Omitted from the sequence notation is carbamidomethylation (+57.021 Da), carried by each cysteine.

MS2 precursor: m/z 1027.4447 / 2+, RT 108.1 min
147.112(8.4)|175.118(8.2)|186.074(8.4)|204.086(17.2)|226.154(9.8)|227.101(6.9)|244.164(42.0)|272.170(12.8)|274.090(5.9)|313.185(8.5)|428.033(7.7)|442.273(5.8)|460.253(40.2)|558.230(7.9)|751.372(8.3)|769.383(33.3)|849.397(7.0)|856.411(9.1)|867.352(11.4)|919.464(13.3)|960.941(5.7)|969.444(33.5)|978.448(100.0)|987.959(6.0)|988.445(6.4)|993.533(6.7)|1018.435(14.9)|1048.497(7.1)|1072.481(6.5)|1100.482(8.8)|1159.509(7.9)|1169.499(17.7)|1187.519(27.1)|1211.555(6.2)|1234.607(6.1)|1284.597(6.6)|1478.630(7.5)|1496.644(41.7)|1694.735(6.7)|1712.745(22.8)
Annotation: 147.112 y1 | 226.154 y2-H2O | 244.164 y2 | 313.185 y3-H3PO4 | 460.253 y4-H3PO4 | 558.230 y4 | 769.383 y7-H3PO4 | 856.411 y8-H3PO4 | 978.448 precursor-H3PO4 2+ | 1018.435 precursor-H2O 2+ | 1072.481 a9 | 1100.482 b9 | 1169.499 b10-H2O | 1187.519 b10 | 1478.630 b13-H2O | 1496.644 b13 | 1712.745 b15-H3PO4
Peptide candidates:
* EECPRPMSISPPDFS[Phospho]PK (high)
Modified residues: phosphorylation on S15 | Chemical formula: C85H133N22O31PS2 | Calculated mass: 2052.8686 Da | Precursor mass error: +3.0 ppm | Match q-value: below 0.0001 | Measured neutral mass: 2052.875 Da | Order not fixed by the main ion series: E1-I9, P11-D13, F14-S15

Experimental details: The study's record names Macaca mulatta and Rattus norvegicus. Recorded for this sample: material: dorsolateral prefrontal cortex; time: 28.6 years of age; age group: aged; extract: heat-stable fraction, TiO2 phosphopeptide enrichment. Digest: trypsin. The mass spectrometer used for acquisition was Q Exactive.